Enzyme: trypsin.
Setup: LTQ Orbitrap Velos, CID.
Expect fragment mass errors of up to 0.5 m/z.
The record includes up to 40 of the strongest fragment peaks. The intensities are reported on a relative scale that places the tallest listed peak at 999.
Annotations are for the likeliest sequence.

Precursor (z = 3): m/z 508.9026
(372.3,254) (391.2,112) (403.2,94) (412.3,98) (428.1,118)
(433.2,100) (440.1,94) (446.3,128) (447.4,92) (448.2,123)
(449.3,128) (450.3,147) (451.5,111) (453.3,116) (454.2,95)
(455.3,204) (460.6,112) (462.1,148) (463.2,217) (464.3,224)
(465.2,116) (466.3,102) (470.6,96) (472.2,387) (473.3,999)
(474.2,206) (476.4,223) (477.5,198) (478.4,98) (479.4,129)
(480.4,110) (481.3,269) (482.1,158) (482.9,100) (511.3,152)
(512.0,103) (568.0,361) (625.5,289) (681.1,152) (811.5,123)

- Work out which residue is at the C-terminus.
  K, that is, lysine.

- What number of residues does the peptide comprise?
  Residues: 12.

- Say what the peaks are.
  m/z 811.5: y6+
m/z 511.3: y8++
m/z 568.0: y9++
m/z 625.5: y10++
m/z 391.2: b3+

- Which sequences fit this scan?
  M(+15.99)QDIPIY(+79.97)ANVHK (0.99)

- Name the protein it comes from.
  Arf-GAP with Rho-GAP domain, ANK repeat and PH domain-containing protein 2 (ARAP2, Q8WZ64), residues 71 to 82.

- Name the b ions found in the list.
  b3.

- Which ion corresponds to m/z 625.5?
  Peak m/z 625.5 -> y10++: the last 10 residues (DIPIYANVHK), charge 2+.

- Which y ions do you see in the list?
  y6, y8, y9 and y10.